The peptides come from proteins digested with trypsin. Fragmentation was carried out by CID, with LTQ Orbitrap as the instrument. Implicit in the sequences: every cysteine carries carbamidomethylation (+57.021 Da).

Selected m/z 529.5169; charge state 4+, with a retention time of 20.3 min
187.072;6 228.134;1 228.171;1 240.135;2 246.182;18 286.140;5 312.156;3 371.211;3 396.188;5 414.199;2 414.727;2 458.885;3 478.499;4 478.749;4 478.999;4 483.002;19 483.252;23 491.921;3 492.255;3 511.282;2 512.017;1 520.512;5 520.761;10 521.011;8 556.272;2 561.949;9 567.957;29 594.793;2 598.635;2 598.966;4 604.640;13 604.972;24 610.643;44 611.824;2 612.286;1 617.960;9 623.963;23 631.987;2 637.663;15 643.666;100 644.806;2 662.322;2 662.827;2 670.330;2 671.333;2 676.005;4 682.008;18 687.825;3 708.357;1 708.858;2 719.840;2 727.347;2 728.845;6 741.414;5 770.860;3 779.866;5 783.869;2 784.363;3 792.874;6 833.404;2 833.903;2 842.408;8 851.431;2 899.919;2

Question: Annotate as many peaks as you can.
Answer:
y2 246.18
y7 741.41
y7(2+) 371.21
y8(2+) 414.73
y9(2+) 483.25
y12(2+) 611.82
y14(3+) 491.92
y16(2+) 851.43
y16(3+) 567.96
y17(3+) 610.64
y18(3+) 643.67
y18(4+) 483.00
y19(3+) 682.01
b2 187.07
b3 286.14
b4 414.20
b13(2+) 687.83
b13(3+) 458.89
b15(2+) 779.87
b18(3+) 623.96
y2-H2O 228.17
b4-H2O 396.19
b14-H2O(2+) 727.35
b15-H2O(2+) 770.86
internal VQ 228.13
internal PVD 312.16
y14(3+) isotope 492.26

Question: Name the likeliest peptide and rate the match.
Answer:
* ADVQDLNHGTVHSPSPVDVK - 0.99